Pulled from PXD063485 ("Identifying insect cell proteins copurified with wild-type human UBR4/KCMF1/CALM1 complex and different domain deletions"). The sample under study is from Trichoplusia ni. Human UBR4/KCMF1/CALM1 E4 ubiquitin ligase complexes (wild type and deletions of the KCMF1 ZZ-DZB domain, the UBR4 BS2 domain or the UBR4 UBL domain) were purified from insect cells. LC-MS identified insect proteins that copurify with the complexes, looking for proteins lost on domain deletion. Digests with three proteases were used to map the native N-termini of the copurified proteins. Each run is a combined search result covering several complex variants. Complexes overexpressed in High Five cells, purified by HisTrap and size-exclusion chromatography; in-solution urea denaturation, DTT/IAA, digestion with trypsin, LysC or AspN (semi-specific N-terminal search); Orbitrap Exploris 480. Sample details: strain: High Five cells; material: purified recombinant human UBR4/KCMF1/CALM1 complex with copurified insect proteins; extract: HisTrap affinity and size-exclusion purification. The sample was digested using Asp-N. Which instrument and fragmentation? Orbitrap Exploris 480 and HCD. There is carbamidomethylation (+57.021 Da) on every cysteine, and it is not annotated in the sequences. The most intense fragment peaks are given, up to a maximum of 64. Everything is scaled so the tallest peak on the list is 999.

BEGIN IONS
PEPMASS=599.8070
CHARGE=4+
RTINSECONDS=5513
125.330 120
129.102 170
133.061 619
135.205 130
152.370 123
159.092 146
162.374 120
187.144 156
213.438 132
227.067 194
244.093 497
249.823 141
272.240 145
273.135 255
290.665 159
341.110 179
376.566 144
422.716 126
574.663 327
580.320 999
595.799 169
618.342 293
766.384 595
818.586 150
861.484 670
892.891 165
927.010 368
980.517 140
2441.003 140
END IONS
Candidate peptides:
* DQNWMSVSRALKTIGEPNRPP, 0.90
Monoisotopic mass: 2395.2067 Da
Precursor mass error: -3.2 ppm
Bond coverage: 6 of 20
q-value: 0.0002
Source protein: Bromodomain-containing protein 8 isoform X1 (LOC113509047, A0A7E5X4G7)
Location: 35-55
Measured neutral mass: 2395.199 Da
Fragment ions:
  580.320 y5
  861.484 y16²⁺
  766.384 y7
  244.093 b2
  927.010 y17²⁺
  574.663 y16³⁺
  618.342 y17³⁺
  227.067 b2-NH3
  341.110 b3-NH3
  290.665 y5²⁺
  159.092 W immonium
  980.517 y9